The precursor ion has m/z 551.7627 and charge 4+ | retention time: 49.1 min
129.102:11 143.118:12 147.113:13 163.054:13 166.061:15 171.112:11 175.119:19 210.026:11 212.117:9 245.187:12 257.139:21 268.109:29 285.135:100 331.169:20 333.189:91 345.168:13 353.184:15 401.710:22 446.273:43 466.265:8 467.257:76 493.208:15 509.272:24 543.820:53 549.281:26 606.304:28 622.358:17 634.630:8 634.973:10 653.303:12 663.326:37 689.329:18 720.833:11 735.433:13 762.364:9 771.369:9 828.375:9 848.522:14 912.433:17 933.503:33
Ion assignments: 175.119 (y1 +R), 333.189 (y3 +SA), 446.273 (y4 +I), 549.281 (y5 +C), 606.304 (y6 +G), 663.326 (y7 +G), 285.135 (b2 +FH), 653.303 (b6), 720.833 (b13^2+), 828.375 (b16^2+ +TGG), 257.139 (a2)
Peptide: FHPGDVIYHTTDGTGGCISAR
Confidence in the match: 0.90
Modified residues: none
Elemental formula: C95H142N28O31S
Calculated mass: 2203.0117 Da
Mass error: +4.6 ppm
Source protein: Mucin-5AC (MUC5AC, P98088)
Position in protein: 1284-1304
Protein's organism: Homo sapiens

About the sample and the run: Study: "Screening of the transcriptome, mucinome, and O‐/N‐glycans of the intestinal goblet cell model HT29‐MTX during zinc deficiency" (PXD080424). The biological material was derived from Homo sapiens. The protease here was trypsin. Fragmentation: HCD; instrument: Orbitrap Eclipse.